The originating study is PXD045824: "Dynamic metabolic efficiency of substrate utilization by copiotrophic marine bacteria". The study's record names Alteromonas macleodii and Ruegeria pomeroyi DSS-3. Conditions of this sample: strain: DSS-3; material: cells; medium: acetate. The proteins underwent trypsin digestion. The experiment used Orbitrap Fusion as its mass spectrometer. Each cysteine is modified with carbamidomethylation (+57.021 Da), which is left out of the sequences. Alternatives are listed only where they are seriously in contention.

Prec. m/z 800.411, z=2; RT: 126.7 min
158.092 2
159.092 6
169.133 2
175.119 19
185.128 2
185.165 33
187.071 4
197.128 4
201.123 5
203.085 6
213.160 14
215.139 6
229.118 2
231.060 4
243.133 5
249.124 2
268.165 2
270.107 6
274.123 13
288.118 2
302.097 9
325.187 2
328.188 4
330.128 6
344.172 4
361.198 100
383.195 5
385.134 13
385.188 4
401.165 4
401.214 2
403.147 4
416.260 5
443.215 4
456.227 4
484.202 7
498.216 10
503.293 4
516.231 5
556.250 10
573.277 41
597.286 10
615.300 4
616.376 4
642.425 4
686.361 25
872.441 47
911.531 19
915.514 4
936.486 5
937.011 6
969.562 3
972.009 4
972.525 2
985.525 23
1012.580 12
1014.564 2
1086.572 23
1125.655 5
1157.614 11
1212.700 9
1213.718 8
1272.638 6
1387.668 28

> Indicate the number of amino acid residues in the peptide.
Residues: 13.

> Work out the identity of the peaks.
m/z 175.119: y1 +R
m/z 361.198: y2 +W
m/z 573.277: y4 +PD
m/z 686.361: y5 +L
m/z 872.441: y6 +W
m/z 985.525: y7 +L
m/z 1086.572: y8 +T
m/z 1157.614: y9 +A
m/z 1272.638: y10 +D
m/z 1387.668: y11 +D
m/z 213.160: b2 +IV
m/z 328.188: b3 +D
m/z 443.215: b4 +D
m/z 615.300: b6 +AT
m/z 158.092: y1-NH3
m/z 344.172: y2-NH3
m/z 556.250: y4-NH3
m/z 597.286: b6-H2O
m/z 185.165: a2
m/z 187.071: DA internal
m/z 197.128: TL-H2O internal
m/z 215.139: TL internal
m/z 231.060: DD internal
m/z 270.107: DAT-H2O internal
m/z 288.118: DAT internal
m/z 302.097: DDA internal
m/z 330.128: VDD internal
m/z 401.165: VDDA internal
m/z 403.147: DDAT internal
m/z 159.092: immonium W

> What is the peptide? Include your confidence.
IVDDATLWLPDWR (0.99)

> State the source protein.
Pyridoxamine 5'-phosphate oxidase family protein (SPO3596, Q5LMG7, Ruegeria pomeroyi), residues 67 to 79.

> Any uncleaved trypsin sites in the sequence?
The peptide contains none.

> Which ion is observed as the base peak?
The ion y2 accounts for m/z 361.198: the last 2 residues (WR), charge 1+.

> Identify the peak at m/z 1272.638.
The annotation at m/z 1272.638 is y10, which stands for the last 10 residues (DATLWLPDWR), charge 1+.